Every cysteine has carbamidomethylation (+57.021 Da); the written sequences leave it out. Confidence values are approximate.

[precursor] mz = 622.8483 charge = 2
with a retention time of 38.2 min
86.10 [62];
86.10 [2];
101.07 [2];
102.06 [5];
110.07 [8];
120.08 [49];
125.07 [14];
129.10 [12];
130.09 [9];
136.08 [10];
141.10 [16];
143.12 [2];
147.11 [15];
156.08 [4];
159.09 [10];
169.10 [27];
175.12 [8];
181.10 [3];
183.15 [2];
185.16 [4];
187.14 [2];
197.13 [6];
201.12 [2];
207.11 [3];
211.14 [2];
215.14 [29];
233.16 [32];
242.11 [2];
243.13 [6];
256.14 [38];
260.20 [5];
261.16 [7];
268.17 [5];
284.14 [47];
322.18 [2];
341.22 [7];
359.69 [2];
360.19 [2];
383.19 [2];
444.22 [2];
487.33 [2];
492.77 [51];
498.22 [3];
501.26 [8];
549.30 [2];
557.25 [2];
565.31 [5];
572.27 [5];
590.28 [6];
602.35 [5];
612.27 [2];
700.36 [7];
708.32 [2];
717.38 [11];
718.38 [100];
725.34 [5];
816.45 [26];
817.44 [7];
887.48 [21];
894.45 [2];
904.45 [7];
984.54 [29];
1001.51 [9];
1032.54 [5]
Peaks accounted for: 147.11 -> y1 +K | 260.20 -> y2 +L | 487.33 -> y4 +NL | 602.35 -> y5 +D | 717.38 -> y6 +D | 816.45 -> y7 +V | 887.48 -> y8 +A | 984.54 -> y9 +P | 492.77 -> y9 2+ | 261.16 -> b2 +LF | 129.10 -> y1-H2O | 130.09 -> y1-NH3 | 233.16 -> a2 | 141.10 -> internal-PA-CO | 169.10 -> internal-PA | 268.17 -> internal-PAV | 341.22 -> internal-NLL | 383.19 -> internal-PAVD | 612.27 -> internal-PAVDDN | 86.10 -> immonium L/I | 120.08 -> immonium F
Putative peptide: LFPAVDDNLLK
Estimated probability: 99%
Calculated mass: 1243.6812 Da; Precursor mass error: +0.6 ppm; Bonds covered: 8 of 10; Source protein: DNA topoisomerase 2-beta (TOP2B, Q02880); Residues: 838-848; Measured neutral mass: 1243.682 Da; Order not shown by the fragments: L1-F2, N8-L9

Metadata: The biological material was derived from Homo sapiens. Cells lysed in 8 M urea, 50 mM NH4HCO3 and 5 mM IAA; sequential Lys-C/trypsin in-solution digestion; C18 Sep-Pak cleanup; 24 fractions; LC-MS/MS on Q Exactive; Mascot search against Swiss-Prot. The fragmentation method was HCD.